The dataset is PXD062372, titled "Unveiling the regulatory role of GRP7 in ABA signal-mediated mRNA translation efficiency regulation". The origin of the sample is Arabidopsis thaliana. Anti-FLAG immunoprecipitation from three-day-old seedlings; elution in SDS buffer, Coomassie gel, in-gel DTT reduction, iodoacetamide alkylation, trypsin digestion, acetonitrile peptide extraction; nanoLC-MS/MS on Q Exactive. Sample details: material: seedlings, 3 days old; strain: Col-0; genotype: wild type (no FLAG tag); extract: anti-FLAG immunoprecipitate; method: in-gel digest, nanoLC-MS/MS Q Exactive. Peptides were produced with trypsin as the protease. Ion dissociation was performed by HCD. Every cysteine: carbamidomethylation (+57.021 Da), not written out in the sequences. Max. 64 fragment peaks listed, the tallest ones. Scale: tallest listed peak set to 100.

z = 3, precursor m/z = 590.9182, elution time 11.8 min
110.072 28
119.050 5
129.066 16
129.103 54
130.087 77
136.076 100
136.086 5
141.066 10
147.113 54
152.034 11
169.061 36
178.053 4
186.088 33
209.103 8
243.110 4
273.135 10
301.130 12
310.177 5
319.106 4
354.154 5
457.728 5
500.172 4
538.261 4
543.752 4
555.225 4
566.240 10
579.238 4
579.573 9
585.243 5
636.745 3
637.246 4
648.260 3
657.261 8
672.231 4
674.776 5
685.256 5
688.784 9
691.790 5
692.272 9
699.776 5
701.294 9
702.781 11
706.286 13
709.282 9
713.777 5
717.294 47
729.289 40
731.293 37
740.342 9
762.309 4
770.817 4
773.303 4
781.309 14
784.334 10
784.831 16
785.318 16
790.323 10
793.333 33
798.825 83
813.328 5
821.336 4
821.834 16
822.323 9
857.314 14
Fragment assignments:
129.103: y1-H2O
130.087: y1-NH3
136.076: imm. Y
147.113: y1
169.061: b2-NH3
186.088: b2
243.110: b3
310.177: y2
457.728: y9++
500.172: internal GQYE(na)
538.261: y6
543.752: y11++
585.243: prec-NH3+++
637.246: b12-NH3++
657.261: a6
685.256: b6
691.790: y13-H2O++
702.781: b14++
731.293: b15++
784.334: y15-H2O++
784.831: y15-NH3++
793.333: y15++
857.314: b8
Call: GQGQYEGDRGYGGGGYK plus a sodium ion in place of a proton (+21.982 Da), site not determined
P(correct): 0.90
Species: Arabidopsis thaliana